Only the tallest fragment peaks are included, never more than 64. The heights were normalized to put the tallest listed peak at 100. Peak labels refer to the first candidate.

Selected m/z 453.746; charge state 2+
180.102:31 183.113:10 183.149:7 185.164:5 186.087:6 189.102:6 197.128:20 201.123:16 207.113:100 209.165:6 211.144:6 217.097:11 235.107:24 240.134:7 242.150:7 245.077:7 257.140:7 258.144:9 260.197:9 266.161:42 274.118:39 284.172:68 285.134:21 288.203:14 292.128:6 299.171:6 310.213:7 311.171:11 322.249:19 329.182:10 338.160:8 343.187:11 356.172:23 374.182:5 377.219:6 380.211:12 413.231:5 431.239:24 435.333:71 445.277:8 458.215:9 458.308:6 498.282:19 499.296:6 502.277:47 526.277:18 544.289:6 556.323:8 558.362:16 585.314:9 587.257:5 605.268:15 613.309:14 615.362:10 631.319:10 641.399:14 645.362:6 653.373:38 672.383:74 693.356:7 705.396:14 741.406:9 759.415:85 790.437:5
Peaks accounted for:
ion	m/z
y2 +HK	284.172
y3 +F	431.239
y4 +A	502.277
y5 +I	615.362
y6 +G	672.383
y7 +S	759.415
y7^2+	380.211
b2 +FS	235.107
b3 +G	292.128
y2-H2O	266.161
y3-H2O	413.231
y7-H2O	741.406
b2-H2O	217.097
b3-H2O	274.118
a2	207.113
internal SGI-H2O	240.134
internal GIA	242.150
internal FH-CO	257.140
internal SGI	258.144
internal FH	285.134
internal SGIA	329.182
internal AFH	356.172
Likeliest peptide: FSGIAFHK (0.99)
PTMs: none; Monoisotopic mass: 905.4759 Da; Bond coverage: 6 of 7; Taxon: Chlorobaculum tepidum; Specificity: one end was not made by the enzyme; Stretches of unproven order: H7-K8

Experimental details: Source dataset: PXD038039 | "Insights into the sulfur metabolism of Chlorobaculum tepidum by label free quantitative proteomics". The sample derives from Chlorobaculum tepidum TLS. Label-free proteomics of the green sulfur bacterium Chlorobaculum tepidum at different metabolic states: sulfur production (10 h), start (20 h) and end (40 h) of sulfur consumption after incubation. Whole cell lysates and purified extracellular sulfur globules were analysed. The sample: material: whole cell lysate; time: 40 hours post incubation. The proteins had been digested by trypsin. Ion dissociation was performed by HCD.